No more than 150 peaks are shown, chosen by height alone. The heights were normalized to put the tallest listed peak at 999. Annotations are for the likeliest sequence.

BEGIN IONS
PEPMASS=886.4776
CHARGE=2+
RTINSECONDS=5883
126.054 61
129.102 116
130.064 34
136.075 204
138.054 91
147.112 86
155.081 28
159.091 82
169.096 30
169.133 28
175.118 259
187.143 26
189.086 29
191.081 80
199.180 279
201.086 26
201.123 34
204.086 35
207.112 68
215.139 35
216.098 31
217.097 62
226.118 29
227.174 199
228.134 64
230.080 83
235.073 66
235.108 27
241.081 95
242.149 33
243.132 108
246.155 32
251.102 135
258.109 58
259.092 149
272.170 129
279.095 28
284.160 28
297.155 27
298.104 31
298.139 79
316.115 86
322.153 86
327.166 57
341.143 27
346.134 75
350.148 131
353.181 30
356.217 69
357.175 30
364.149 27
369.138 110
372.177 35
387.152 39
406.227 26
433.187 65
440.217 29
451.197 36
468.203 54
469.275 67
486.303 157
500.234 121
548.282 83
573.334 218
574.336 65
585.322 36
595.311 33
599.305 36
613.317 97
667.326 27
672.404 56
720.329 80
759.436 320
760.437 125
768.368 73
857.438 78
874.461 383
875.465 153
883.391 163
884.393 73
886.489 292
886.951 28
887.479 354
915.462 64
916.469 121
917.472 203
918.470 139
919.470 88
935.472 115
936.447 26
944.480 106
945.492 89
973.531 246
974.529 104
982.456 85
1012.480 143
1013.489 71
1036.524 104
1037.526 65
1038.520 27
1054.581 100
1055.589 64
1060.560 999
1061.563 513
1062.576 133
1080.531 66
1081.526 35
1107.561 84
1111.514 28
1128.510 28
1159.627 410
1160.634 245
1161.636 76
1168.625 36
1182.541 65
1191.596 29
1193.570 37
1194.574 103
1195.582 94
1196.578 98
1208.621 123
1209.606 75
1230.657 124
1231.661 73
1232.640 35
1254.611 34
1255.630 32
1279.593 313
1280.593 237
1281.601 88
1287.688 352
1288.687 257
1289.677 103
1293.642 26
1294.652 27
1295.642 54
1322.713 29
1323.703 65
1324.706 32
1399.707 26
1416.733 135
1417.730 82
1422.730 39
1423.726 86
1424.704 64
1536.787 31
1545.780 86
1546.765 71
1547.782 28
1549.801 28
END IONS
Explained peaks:
mz,ion
175.118,y1 +R
486.303,y4 +PTL
573.334,y5 +S
672.404,y6 +V
759.436,y7 +S
874.461,y8 +D
973.531,y9 +V
1060.560,y10 +S
1159.627,y11 +V
1230.657,y12 +A
1287.688,y13 +G
1416.733,y14 +E
1545.780,y15 +E
227.174,b2 +LL
356.217,b3 +E
613.317,b6 +EGA
469.275,y4-NH3
857.438,y8-NH3
1399.707,y14-NH3
595.311,b6-H2O
199.180,a2
585.322,a6
187.143,internal-TL-CO
215.139,internal-TL
228.134,internal-GAV
241.081,internal-EE-H2O
243.132,internal-LE
258.109,internal-EGA
259.092,internal-EE
284.160,internal-VSP
298.104,internal-EEG-H2O
316.115,internal-EEG
357.175,internal-EGAV
372.177,internal-LEE
387.152,internal-EEGA
574.336,y5 isotope
760.437,y7 isotope
875.465,y8 isotope
974.529,y9 isotope
1061.563,y10 isotope
1160.634,y11 isotope
1161.636,y11 2nd isotope
1231.661,y12 isotope
1288.687,y13 isotope
1417.730,y14 isotope
Proposed peptide: LLEEGAVSVDSVSPTLR
Probability correct: 0.99
Other possibilities: none
Modifications: none
Formula: C76H130N20O28
Species: Mus musculus
Precursor neutral mass: 1770.941 Da

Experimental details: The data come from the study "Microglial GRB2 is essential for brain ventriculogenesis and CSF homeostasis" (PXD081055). organism=Mus musculus. Protein cleavage by trypsin. Run on Q Exactive Plus, fragmented with HCD.